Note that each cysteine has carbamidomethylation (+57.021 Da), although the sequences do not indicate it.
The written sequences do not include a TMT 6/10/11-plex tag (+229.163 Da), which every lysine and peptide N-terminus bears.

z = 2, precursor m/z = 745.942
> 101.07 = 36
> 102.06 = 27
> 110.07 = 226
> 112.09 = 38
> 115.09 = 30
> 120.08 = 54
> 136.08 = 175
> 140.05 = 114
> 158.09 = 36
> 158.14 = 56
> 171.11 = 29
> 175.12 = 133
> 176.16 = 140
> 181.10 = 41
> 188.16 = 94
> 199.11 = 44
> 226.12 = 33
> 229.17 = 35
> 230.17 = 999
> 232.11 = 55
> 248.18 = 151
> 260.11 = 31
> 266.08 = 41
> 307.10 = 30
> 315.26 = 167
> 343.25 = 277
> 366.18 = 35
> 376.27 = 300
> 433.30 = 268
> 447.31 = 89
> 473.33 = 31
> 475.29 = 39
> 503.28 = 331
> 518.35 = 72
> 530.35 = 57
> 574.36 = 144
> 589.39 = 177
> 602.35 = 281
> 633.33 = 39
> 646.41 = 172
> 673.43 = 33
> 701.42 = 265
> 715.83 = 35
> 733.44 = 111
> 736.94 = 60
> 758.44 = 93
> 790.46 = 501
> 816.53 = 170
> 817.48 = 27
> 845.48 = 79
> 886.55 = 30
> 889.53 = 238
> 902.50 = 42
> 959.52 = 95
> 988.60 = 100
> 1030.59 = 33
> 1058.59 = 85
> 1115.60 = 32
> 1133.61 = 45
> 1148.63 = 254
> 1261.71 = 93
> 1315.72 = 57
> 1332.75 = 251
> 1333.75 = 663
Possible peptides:
1. LCVVGSGGVGK (near certain, 99%)
Calculated mass: 1489.8692 Da; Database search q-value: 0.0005; Neutral mass: 1489.869 Da
Peaks accounted for: tag ion (230.17), internal CV-CO (232.11), internal CV (260.11), a1 (315.26), b1 (343.25), y1 (376.27), y2 (433.30), a2 (475.29), b2 (503.28), a3 (574.36), y4 (589.39), b3 (602.35), y5 (646.41), a4 (673.43), b4 (701.42), y6 (733.44), p-H2O 2+ (736.94), b5 (758.44), y7 (790.46), a6 (817.48), b6 (845.48), y8 (889.53), b7 (902.50), b8 (959.52), y9 (988.60), a9 (1030.59), b9 (1058.59), b10 (1115.60), y10 (1148.63)

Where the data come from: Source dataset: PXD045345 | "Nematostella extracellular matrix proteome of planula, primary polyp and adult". In terms of species, the sample is from Nematostella vectensis. Experimental condition: material: decellularized mesoglea (extracellular matrix). Digestion of the proteins employed trypsin. The instrument used was Q Exactive.